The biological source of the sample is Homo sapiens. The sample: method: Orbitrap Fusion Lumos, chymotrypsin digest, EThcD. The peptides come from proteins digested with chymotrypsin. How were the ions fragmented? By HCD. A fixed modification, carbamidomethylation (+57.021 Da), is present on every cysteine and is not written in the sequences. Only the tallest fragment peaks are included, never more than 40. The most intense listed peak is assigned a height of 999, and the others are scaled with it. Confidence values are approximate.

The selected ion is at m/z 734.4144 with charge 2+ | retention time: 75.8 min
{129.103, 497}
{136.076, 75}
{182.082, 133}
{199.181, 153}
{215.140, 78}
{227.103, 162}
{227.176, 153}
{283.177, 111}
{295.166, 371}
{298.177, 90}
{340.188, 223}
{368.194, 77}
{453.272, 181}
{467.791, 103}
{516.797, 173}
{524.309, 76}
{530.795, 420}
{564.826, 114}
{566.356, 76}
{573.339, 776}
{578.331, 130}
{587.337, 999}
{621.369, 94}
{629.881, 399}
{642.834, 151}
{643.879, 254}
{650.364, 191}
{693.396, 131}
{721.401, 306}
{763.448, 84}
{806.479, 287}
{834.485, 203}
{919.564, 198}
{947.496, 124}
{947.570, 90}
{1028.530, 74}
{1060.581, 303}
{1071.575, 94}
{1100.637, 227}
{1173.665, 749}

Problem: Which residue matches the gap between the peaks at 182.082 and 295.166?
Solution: The distance between the peaks is 113.084, which fits the residue mass of leucine or isoleucine (L/I), 113.084.

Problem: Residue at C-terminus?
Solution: Y (tyrosine).

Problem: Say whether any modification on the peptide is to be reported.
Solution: Yep: cyclisation to pyroglutamate on the N-terminus.

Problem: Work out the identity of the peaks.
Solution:
immonium Y	136.076
y1	182.082
internal LL-CO	199.181
internal PE	227.103
internal LL	227.176
internal KPG	283.177
y2	295.166
internal PEL	340.188
b3	368.194
internal PELL	453.272
b10^2	530.795
internal PELLI	566.356
b11-H2O^2	578.331
b11^2	587.337
b12^2	643.879
b6	650.364
b7	721.401
b9	947.496
b10	1060.581
y10	1100.637
b11	1173.665

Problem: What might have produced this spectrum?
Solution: (-17.03)-QQKPGKAPELLIY
Estimated probability: 99%

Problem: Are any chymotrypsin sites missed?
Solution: 2, C-terminal to L10 and L11.

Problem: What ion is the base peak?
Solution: You are looking at b11^2 at m/z 587.337, which corresponds to the first 11 residues (QQKPGKAPELL), charge 2+.

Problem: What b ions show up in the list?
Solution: b3, b6, b7, b9, b10, b11 and b12.

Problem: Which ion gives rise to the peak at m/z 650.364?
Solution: mz=650.364; ion=b6; description=the first 6 residues (QQKPGK), charge 1+